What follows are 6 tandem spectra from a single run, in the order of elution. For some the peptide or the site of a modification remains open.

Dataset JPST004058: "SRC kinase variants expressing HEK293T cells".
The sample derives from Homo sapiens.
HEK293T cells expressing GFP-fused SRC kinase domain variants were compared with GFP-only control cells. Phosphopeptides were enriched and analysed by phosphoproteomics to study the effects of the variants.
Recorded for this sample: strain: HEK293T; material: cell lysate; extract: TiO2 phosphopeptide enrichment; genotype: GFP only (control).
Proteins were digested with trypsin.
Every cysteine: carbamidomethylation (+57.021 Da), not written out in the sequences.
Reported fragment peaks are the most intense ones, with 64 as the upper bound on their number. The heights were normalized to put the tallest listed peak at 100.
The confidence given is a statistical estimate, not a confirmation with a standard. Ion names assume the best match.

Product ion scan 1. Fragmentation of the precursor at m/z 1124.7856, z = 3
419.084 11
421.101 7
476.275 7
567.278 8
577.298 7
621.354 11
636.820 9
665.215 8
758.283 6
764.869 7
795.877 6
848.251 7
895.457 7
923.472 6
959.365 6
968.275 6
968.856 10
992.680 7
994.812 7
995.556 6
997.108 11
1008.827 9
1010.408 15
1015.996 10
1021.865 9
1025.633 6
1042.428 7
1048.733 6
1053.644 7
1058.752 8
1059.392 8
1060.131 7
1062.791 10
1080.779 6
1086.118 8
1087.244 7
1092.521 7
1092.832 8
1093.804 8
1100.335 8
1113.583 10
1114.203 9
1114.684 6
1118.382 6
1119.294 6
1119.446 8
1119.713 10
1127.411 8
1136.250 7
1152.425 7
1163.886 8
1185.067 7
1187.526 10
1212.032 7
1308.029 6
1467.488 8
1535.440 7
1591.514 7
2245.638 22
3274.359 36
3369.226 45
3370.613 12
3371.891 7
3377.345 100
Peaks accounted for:
567.28: b13(2+)
621.35: b7
758.28: y6
1010.41: b21-98(2+)
1059.39: b21(2+)
1308.03: b26(2+)
Proposed sequence: GARPPAAGPGGDEDEDEEDT(+79.97)APESALDTS(+79.97)LDK
P(correct): 30%
Other candidates: GARPPAAGPGGDEDEDEEDT(+79.97)APES(+79.97)ALDTSLDK [15%]; GARPPAAGPGGDEDEDEEDT(+79.97)APESALDT(+79.97)SLDK [10%]
Positional isomers that this scan does not fully resolve.
Neutral mass: 3371.335 Da

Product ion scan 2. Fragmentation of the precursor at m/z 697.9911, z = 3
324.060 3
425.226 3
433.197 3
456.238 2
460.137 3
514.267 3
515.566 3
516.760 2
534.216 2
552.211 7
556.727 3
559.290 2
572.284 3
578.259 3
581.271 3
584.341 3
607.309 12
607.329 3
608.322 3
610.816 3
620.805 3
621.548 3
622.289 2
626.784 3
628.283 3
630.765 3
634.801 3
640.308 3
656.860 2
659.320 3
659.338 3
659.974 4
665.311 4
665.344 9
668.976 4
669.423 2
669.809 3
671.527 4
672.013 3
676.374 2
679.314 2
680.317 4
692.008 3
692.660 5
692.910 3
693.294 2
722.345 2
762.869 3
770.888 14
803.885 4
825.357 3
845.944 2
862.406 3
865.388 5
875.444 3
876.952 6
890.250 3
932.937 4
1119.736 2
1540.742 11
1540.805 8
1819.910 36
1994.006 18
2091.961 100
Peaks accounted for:
324.06: b3-18
433.20: y8(2+)
456.24: y5-17
552.21: b5
622.29: y11(2+)
665.34: parent-98(3+)
722.35: y13(2+)
770.89: y14(2+)
865.39: y8
1540.74: y14
1819.91: y17-98
2091.96: parent
Proposed sequence: SSS(+79.97)PLPTVQLHPQS(+79.97)PTAGK
P(correct): 40%
Other candidates: S(+79.97)SSPLPTVQLHPQS(+79.97)PTAGK [25%]; SS(+79.97)SPLPTVQLHPQS(+79.97)PTAGK [10%]; SSS(+79.97)PLPTVQLHPQSPT(+79.97)AGK [5%]
Positional isomers that this scan does not fully resolve.
Neutral mass: 2090.951 Da

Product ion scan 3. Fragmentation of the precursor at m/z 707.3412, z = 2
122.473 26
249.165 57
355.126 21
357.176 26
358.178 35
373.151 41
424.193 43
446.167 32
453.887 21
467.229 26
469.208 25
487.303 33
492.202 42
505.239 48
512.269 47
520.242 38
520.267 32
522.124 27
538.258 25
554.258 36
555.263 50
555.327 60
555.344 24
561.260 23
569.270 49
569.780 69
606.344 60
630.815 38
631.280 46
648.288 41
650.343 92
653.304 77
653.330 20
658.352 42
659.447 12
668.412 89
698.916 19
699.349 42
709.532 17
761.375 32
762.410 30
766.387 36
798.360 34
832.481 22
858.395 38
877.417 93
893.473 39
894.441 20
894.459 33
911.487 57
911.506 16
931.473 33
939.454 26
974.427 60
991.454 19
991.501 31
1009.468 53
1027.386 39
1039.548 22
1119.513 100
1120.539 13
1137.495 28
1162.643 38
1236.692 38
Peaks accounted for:
357.18: internal-LQD
469.21: y3
505.24: y8(2+)
520.24: b4
555.33: y5-98
569.27: y9(2+)
631.28: b5-17
648.29: b5
653.30: y5
658.35: parent-98(2+)
668.41: y6-98
761.38: b6
766.39: y6
877.42: y7-17
894.44: y7
911.49: y8-98
991.45: y8-18
1009.47: y8
1039.55: y9-98
1119.51: y9-18
Proposed sequence: YLQDQLSPLT(+79.97)R
P(correct): 50%
Other candidates: YLQDQLS(+79.97)PLTR [50%]
Positional isomers that this scan does not fully resolve.
Neutral mass: 1412.668 Da

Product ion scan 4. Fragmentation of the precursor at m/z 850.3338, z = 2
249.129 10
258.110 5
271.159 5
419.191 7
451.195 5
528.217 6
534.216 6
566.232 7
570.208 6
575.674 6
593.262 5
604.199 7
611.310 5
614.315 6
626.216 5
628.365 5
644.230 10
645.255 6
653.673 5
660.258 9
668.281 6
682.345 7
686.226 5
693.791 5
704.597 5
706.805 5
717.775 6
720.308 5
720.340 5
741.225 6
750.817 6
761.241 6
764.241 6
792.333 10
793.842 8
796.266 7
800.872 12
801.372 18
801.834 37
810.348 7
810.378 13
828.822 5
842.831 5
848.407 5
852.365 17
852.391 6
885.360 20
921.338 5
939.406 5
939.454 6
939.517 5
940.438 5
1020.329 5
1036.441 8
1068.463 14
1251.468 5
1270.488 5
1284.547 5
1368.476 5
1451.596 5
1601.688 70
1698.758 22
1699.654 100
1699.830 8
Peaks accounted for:
534.22: b5-98
593.26: y4-17
750.82: y12-98(2+)
761.24: b6
810.38: y6
921.34: b8-98
939.41: y7
1068.46: y8
1284.55: y10
1699.65: parent
Proposed sequence: TFS(+79.97)SEEEEANYWK
P(correct): 70%
Other candidates: TFSS(+79.97)EEEEANYWK [10%]; T(+79.97)FSSEEEEANYWK [10%]
Positional isomers that this scan does not fully resolve.
Neutral mass: 1698.653 Da

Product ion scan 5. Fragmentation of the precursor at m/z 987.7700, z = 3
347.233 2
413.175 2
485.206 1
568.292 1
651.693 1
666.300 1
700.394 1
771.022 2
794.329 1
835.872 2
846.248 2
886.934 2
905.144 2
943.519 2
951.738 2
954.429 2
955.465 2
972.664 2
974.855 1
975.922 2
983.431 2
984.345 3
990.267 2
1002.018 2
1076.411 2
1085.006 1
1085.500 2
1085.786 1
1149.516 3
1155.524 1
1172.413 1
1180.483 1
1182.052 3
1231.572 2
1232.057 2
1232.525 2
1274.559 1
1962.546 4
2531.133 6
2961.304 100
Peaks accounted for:
347.23: y3
413.18: b4-18
700.39: y6
886.93: y15(2+)
2531.13: y21
2961.30: parent
Proposed sequence: ETEAAY(+79.97)ESDIPEELCGHHLPQQSLK
P(correct): 40%
Other candidates: ETEAAYES(+79.97)DIPEELCGHHLPQQSLK [20%]
Positional isomers that this scan does not fully resolve.
Neutral mass: 2960.288 Da

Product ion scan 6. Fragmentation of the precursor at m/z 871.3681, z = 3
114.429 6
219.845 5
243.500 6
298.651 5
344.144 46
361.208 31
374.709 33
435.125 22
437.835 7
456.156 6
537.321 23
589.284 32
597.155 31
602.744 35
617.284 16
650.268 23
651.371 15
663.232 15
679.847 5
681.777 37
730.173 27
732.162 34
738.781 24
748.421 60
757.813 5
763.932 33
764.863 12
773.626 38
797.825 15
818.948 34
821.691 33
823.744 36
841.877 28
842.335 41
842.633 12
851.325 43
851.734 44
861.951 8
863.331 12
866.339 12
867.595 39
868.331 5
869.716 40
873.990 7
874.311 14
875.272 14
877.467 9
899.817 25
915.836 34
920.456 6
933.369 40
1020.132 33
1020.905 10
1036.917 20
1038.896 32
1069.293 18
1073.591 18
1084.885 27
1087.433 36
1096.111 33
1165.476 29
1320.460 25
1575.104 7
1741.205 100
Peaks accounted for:
374.71: y8(2+)
537.32: y5
651.37: y7
748.42: y8
868.33: b14(2+)
877.47: y9
Proposed sequence: QRPSY(+79.97)DIFEDSDDSEPGGPPAPR
P(correct): 55%
Other candidates: QRPS(+79.97)YDIFEDSDDSEPGGPPAPR [5%]
Positional isomers that this scan does not fully resolve.
Neutral mass: 2611.082 Da